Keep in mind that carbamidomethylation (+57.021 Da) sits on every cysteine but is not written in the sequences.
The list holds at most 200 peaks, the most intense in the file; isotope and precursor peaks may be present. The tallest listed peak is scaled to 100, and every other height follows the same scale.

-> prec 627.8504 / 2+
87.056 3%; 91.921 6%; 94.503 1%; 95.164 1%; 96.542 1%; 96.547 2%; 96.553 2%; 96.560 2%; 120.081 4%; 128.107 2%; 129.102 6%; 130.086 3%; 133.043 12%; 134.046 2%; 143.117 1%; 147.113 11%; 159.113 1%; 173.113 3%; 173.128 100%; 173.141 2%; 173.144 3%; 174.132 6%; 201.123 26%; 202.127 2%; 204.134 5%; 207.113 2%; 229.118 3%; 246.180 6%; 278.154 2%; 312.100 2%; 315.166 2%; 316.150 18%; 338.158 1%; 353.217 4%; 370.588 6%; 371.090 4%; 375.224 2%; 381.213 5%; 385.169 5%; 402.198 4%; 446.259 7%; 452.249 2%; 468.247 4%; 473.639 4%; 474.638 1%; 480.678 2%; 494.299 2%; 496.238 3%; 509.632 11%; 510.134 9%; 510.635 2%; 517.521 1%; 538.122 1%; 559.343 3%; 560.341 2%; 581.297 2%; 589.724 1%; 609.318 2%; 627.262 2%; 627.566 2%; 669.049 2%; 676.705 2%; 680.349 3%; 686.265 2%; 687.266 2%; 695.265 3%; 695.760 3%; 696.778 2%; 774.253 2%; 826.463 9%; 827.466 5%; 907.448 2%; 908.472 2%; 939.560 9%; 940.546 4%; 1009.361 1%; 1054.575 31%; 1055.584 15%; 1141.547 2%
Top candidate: SLDLD[Dehydrated]GIIAEVK
How sure: 85%
Alternatives: other - 15%
Modified residues: dehydration on D5
Monoisotopic mass: 1253.6867 Da
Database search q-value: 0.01
Protein match: Keratin, type II cytoskeletal 7 (KRT7, P08729)
Organism: Homo sapiens
Order not fixed by the main ion series: S1-L2, D5-I7
Identified fragments:
129.102 → y1-H2O
130.086 → y1-NH3
147.113 → y1
173.128 → a2
174.132 → a2 isotope
201.123 → b2
202.127 → b2 isotope
229.118 → internal-LD
246.180 → y2
316.150 → b3
375.224 → y3
381.213 → internal-LD[Dehydrated]GI
446.259 → y4
559.343 → y5
560.341 → y5 isotope
826.463 → y8
827.466 → y8 isotope
939.560 → y9
1054.575 → y10
1055.584 → y10 isotope

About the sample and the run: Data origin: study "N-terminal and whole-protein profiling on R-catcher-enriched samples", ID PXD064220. The specimen is from Homo sapiens. Sample details: material: cell line lysate, R-catcher-enriched proteins; treatment: R-catcher pull-down (N-terminal arginylation binder); extract: whole-protein tryptic digest, high-pH RPLC fractionated; fraction: high-pH fraction 04. Digestion protease: trypsin. Mass spectrometer Q Exactive, fragmentation HCD.